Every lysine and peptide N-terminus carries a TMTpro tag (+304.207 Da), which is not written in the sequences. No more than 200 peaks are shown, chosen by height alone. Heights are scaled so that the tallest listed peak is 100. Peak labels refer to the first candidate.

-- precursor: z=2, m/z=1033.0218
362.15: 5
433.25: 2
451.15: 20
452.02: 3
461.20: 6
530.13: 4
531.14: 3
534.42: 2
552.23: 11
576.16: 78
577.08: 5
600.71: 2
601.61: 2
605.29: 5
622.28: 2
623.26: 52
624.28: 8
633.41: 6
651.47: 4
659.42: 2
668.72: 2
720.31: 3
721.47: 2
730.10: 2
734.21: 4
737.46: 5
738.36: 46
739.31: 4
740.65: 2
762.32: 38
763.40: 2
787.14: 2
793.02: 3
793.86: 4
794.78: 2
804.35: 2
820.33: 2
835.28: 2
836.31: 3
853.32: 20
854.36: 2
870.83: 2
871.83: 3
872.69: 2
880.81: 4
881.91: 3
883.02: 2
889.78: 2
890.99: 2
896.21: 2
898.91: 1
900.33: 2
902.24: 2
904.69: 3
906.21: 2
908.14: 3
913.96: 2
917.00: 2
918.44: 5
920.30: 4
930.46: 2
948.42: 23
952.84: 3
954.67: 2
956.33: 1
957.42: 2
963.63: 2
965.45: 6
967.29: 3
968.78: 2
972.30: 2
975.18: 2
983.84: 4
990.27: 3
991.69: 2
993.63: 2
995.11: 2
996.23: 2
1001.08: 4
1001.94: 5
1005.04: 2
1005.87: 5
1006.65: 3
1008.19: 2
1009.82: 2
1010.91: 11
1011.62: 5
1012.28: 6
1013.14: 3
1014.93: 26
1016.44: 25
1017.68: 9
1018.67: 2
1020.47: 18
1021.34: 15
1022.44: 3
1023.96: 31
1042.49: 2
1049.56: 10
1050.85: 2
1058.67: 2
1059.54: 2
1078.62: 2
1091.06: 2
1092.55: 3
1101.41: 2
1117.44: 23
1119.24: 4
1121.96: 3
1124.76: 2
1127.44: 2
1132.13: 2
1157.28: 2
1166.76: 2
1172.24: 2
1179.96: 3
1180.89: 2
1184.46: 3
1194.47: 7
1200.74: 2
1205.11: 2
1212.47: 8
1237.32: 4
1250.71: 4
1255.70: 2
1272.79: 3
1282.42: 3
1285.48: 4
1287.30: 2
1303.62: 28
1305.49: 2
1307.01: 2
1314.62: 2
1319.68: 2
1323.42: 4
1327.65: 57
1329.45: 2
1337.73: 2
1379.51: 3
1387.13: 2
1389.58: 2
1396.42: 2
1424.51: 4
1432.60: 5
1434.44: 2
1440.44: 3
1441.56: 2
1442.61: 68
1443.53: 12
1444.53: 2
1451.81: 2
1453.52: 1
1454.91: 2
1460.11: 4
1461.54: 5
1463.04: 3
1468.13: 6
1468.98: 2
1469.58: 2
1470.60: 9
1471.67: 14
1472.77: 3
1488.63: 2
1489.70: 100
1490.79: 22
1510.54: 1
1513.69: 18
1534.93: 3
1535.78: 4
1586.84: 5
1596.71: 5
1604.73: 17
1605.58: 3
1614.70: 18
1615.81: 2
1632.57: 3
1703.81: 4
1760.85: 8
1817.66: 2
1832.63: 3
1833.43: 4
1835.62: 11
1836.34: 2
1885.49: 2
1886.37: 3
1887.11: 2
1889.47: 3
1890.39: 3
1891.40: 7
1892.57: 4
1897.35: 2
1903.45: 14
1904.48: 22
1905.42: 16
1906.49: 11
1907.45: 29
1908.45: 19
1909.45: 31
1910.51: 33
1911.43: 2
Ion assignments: 451.15 y_1 +K; 552.23 y_2 +T; 623.26 y_3 +A; 738.36 y_4 +D; 853.32 y_5 +D; 1016.44 y_6 +Y; 1117.44 y_7 +T; 1303.62 y_8 +W; 1432.60 y_9 +E; 1489.70 y_10 +G; 1604.73 y_11 +D; 1703.81 y_12 +V; 362.15 b_1 +G; 461.20 b_2 +V; 576.16 b_3 +D; 633.41 b_4 +G; 762.32 b_5 +E; 948.42 b_6 +W; 1049.56 b_7 +T; 1212.47 b_8 +Y; 1327.65 b_9 +D; 1442.61 b_10 +D; 1513.69 b_11 +A; 1614.70 b_12 +T; 1285.48 y_8-H2O; 1471.67 y_10-H2O; 1194.47 b_8-H2O; 1424.51 b_10-H2O; 1596.71 b_12-H2O; 1023.96 parent-H2O++; 452.02 y_1 iso1; 577.08 b_3 iso1; 624.28 y_3 iso1; 739.31 y_4 iso1; 763.40 b_5 iso1; 854.36 y_5 iso1; 1443.53 b_10 iso1; 1472.77 y_10-H2O iso1; 1490.79 y_10 iso1; 1605.58 y_11 iso1; 1615.81 b_12 iso1
Proposed peptides:
#1 GVDGEWTYDDATK: 99%
Modifications: only the fixed ones | Elemental formula: C79[13C]14H139N17[15N]4O31 | Theoretical neutral mass: 2064.0297 Da | Precursor mass error: -0.3 ppm | Matched intensity: 55% | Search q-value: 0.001 | Protein match: Immunoglobulin G-binding protein G (spg, P06654) | Position in protein: 264-276 | Stretches of unproven order: none

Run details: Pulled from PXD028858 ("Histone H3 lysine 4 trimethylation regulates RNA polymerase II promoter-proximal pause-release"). Sample from Mus musculus. Sample conditions: strain: E14 embryonic stem cells, DPY30-mAID; material: cells; extract: immunoprecipitate; mixed conditions: vehicle (DMSO) 0 h and auxin 8 h; anti-RNA polymerase II and IgG control pull-downs. Cleavage enzyme: trypsin. Acquired on Orbitrap Fusion Lumos with CID. Fragment masses are of low resolution, good to about 0.5 m/z.